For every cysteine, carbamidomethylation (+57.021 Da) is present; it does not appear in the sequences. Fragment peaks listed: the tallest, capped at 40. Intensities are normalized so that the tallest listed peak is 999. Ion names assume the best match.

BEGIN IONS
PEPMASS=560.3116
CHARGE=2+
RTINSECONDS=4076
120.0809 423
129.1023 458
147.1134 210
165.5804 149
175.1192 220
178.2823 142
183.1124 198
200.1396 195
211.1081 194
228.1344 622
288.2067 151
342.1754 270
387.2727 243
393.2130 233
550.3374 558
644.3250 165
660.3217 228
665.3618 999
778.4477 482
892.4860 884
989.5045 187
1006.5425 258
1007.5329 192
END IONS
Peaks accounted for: 175.1192 y1 +R, 288.2067 y2 +I, 387.2727 y3 +V, 550.3374 y4 +Y, 665.3618 y5 +D, 778.4477 y6 +I, 892.4860 y7 +N, 1006.5425 y8 +N, 228.1344 b2 +LN, 342.1754 b3 +N, 989.5045 y8-NH3, 211.1081 b2-NH3, 200.1396 a2
Best hit: LNNIDYVIR (very strong)
Precursor error: +0.2 ppm
Share of listed intensity explained: 69%
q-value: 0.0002
Taxon: Ramazzottius varieornatus
Measured neutral mass: 1118.609 Da

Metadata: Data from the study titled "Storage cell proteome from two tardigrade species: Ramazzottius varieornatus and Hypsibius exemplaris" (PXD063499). Species in the dataset: Ramazzottius varieornatus and Hypsibius exemplaris. Recorded for this sample: material: storage cells; treatment: starved 48 h. Digestion was done with trypsin. Run on Orbitrap Exploris 480, fragmented with HCD.